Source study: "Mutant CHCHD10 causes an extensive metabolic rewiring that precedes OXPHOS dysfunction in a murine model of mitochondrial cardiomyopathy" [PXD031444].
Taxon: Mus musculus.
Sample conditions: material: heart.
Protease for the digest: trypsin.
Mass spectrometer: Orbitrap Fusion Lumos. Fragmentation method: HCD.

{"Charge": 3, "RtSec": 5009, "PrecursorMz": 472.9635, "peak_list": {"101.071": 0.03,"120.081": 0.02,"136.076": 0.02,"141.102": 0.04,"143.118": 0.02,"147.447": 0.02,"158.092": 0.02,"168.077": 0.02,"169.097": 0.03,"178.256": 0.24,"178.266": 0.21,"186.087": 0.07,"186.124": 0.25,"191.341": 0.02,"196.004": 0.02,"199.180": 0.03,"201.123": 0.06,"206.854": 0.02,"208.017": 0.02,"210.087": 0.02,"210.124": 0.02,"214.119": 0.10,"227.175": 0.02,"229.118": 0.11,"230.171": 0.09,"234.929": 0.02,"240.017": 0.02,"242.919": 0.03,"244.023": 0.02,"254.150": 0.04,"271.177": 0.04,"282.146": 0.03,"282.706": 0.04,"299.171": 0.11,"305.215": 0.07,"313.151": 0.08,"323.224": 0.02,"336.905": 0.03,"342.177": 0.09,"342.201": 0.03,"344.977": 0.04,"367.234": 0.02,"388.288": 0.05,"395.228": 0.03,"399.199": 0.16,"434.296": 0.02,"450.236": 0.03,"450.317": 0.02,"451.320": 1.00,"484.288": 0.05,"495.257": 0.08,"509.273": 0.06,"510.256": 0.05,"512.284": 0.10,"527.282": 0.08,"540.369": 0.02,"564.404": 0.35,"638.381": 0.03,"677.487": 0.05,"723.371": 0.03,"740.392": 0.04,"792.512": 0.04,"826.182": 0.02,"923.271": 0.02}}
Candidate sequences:
#1 NVQGIIDILK[TMTpro] (prob. 0.99)
Molecular formula: C58[13C]7H114N14[15N]2O18; Calculated monoisotopic mass: 1415.8673 Da; Precursor mass error: +1.0 ppm; Intensity explained: 64%; Bond coverage: 8 of 9; Species: Mus musculus; Precursor neutral mass: 1415.869 Da; Stretches of unproven order: N1-V2
Annotated peaks:
451.320: y1
564.404: y2
282.706: y2(2+)
677.487: y3
792.512: y4
214.119: b2
342.177: b3
399.199: b4
512.284: b5
740.392: b7
434.296: y1-NH3
495.257: b5-NH3
723.371: b7-NH3
186.124: a2
484.288: a5
158.092: internal QG-CO
186.087: internal QG
199.180: internal II-CO
201.123: internal ID-CO
227.175: internal II
229.118: internal ID
299.171: internal QGI
342.201: internal IID
101.071: imm(Q)
305.215: tag ion